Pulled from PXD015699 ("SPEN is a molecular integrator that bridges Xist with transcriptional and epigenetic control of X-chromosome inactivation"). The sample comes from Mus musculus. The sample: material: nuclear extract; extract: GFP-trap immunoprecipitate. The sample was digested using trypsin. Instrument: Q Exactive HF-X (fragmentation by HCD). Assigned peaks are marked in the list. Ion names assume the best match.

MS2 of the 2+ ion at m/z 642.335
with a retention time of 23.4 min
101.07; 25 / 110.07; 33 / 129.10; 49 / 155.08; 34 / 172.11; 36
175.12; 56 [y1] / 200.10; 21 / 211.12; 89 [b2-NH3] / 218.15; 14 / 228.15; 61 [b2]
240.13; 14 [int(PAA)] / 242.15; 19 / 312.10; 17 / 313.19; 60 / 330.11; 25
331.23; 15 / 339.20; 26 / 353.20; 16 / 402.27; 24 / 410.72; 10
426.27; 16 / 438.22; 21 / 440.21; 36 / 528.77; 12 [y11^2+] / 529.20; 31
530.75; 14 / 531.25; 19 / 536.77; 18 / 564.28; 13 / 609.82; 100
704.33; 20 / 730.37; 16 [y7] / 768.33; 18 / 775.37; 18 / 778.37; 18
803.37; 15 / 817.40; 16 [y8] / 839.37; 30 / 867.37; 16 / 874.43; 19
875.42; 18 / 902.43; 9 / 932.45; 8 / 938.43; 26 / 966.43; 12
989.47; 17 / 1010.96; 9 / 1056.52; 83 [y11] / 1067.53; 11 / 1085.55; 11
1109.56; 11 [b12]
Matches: {"ARPAASPAMNAAR": "90%"}
Mods: none
Theoretical neutral mass: 1282.6564 Da
Intensity explained: 27%
Bond coverage: 4 of 12
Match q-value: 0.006
Protein match: Phosphoribosyl pyrophosphate synthetase-associated protein 1 (Prpsap1, B1AT82)
Organism: Mus musculus
Residues whose order the peaks leave open: A1-R2, P3-A5, P7-A12